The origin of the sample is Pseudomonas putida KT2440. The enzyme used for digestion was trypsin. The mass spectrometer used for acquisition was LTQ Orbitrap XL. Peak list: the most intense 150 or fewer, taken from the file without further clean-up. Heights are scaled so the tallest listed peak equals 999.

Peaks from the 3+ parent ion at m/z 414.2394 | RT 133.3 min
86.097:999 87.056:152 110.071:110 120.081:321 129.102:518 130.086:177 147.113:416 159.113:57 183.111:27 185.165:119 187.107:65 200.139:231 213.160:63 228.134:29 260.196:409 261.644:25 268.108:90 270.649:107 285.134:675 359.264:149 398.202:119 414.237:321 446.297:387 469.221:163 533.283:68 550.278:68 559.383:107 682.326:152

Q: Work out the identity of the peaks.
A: 86.097 imm L/I | 87.056 imm N | 110.071 imm H | 120.081 imm F | 129.102 y1-H2O | 130.086 y1-NH3 | 147.113 y1 | 159.113 int(SV-CO) | 185.165 int(VL-CO) | 187.107 int(SV) | 200.139 int(NL-CO) | 213.160 int(VL) | 228.134 int(NL) | 260.196 y2 | 285.134 b2 | 359.264 y3 | 398.202 int(PSVN) | 414.237 precursor+++ | 446.297 y4 | 469.221 b4 | 550.278 b5-H2O | 559.383 y5 | 682.326 b6

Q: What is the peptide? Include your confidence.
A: FHPSVNLSVLK
Conf.: near certain, 99%

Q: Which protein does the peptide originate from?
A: Glutamate dehydrogenase (gdhA, Q88Q23), residues 98 to 108.

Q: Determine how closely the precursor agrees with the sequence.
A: The calculated m/z comes out at 414.2398, for an error of -1.0 ppm.

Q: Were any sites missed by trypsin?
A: There are none.